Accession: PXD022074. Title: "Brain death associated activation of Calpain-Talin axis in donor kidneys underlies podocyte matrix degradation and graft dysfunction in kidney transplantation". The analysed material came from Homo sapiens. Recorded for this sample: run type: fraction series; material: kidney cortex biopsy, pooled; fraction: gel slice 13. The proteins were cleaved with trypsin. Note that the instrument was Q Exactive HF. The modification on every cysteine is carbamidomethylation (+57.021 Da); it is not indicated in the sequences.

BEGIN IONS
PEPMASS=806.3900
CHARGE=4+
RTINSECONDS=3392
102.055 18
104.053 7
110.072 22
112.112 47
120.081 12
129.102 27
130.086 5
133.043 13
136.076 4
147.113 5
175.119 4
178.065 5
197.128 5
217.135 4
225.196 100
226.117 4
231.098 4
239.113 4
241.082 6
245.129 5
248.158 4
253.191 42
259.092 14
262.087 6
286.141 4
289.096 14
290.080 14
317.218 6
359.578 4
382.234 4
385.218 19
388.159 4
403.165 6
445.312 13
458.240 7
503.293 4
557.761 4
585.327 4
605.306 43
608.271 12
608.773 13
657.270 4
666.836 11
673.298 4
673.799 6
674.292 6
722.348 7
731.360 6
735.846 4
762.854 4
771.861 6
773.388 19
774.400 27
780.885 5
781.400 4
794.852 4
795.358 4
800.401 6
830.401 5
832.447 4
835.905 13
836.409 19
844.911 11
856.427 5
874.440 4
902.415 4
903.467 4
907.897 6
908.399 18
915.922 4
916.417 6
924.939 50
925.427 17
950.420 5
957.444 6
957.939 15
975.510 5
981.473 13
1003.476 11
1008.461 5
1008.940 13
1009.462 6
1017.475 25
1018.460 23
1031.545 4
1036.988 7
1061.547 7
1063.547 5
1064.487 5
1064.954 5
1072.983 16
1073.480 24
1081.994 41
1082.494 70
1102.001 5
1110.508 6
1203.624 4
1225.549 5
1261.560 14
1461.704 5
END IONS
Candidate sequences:
  FPVFNPATEEELCQVEEGDKEDVDKAVK 90%
Modifications: only the fixed ones | Elemental formula: C140H216N34O51S | Error: +7.3 ppm | Bonds covered: 16 of 27 | Organism: Homo sapiens | Observed mass: 3221.531 Da
Fragment assignments:
ion	m/z
y16^2+	924.94
b5	605.31
y1-H2O	129.10
y15-NH3^2+	836.41
b7	773.39
E immonium	102.06
b11	1261.56
C(cam) immonium	133.04
y15-H2O^2+	835.91
y17^2+	981.47
y4	445.31
F immonium	120.08
b9	1003.48
y15^2+	844.91
y12^2+	666.84
PVFN internal	458.24
y13-H2O^2+	722.35
y18-H2O^2+	1036.99
y19^2+	1110.51
y13^2+	731.36
y3	317.22
y16-NH3^2+	916.42
ELC internal	403.17
y1-NH3	130.09
y21^2+	1225.55
y14^2+	780.89
b2	245.13
y13	1461.70
y1	147.11
b8-H2O	856.43
y19-NH3^2+	1102.00
y16-H2O^2+	915.92
b8	874.44
a2	217.14
y11	1203.62
y8	903.47
PATEEE internal	657.27